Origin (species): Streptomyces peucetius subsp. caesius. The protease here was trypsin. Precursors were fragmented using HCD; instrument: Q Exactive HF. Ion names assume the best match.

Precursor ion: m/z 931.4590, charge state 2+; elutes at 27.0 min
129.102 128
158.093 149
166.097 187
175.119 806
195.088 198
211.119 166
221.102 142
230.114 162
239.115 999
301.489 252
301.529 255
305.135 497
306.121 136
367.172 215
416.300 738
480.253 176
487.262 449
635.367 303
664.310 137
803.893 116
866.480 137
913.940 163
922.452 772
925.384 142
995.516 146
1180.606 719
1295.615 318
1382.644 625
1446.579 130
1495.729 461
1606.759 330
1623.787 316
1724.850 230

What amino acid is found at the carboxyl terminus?
That is arginine (R).

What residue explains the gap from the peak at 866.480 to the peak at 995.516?
A gap of 129.036 fits glutamate (E), residue mass 129.043.

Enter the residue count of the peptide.
Peptide length = 16 residues.

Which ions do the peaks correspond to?
  175.119 y1
  416.300 y3
  866.480 y7
  995.516 y8
  1180.606 y10
  1295.615 y11
  1382.644 y12
  1495.729 y13
  1623.787 y14
  1724.850 y15
  239.115 b2
  367.172 b3
  480.253 b4
  158.093 y1-NH3
  1606.759 y14-NH3
  803.893 y14-NH3^2+
  221.102 b2-H2O
  664.310 b6-H2O
  211.119 a2
  922.452 precursor-H2O^2+
  230.114 int TQ

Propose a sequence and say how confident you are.
HTQLSDGQETYADLKR
ID confidence: confident